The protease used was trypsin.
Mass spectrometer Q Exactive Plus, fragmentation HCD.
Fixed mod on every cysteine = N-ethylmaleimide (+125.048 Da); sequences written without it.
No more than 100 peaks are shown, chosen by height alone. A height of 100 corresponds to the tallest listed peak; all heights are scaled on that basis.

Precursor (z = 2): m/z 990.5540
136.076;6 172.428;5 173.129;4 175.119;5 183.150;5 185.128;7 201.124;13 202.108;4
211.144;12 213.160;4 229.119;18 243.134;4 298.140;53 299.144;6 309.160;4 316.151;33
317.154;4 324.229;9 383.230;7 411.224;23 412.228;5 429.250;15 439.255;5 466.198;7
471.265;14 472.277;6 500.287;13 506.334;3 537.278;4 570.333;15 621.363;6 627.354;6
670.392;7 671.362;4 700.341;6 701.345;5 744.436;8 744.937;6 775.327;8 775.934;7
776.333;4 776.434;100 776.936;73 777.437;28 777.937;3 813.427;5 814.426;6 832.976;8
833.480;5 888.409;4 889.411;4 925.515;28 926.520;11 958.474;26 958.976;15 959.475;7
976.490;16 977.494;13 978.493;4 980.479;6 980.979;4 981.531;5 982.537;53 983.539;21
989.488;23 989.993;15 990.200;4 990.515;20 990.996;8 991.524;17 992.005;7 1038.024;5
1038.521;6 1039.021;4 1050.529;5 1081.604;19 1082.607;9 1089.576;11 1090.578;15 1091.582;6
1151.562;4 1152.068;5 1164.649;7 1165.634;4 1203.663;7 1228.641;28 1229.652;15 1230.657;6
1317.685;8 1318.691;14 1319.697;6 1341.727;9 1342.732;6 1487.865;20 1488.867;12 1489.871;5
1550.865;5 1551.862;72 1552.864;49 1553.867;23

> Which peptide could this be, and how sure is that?
DLSIPLIM[+15.9949]VGPGTGIAPFR[+10.0083] (0.99)

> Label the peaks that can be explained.
y15(2+) (776.434); y15(2+)+i (776.936); b16 (1551.862); y10 (982.537); b3-18 (298.140); b16+i (1552.864); b3 (316.151); y15(2+)+2i (777.437); y9 (925.515); y12 (1228.641); b4-18 (411.224); b16+2i (1553.867); y10+i (983.539); y15-64 (1487.865); y11 (1081.604); b2 (229.119); y3 (429.250); y12+i (1229.652); internal PLIM[+15.9949]V (570.333); internal PLIM[+15.9949] (471.265); a2 (201.124); y4 (500.287); internal IP (211.144); y15-64+i (1488.867); y9+i (926.520); y11+i (1082.607); y13 (1341.727); internal IPL (324.229); y15-64(2+) (744.436); y16(2+) (832.976); y1 (185.128); y12-64 (1164.649); y6 (670.392); internal PLIM[+15.9949]VG (627.354); y13+i (1342.732); y15-64(2+)+i (744.937); y12+2i (1230.657); b3-18+i (299.144); b6-18 (621.363); internal IP-28 (183.150); y16(2+)+i (833.480); b4-18+i (412.228); y15-64+2i (1489.871); y13(2+) (671.362); b3+i (317.154); y15(2+)+3i (777.937)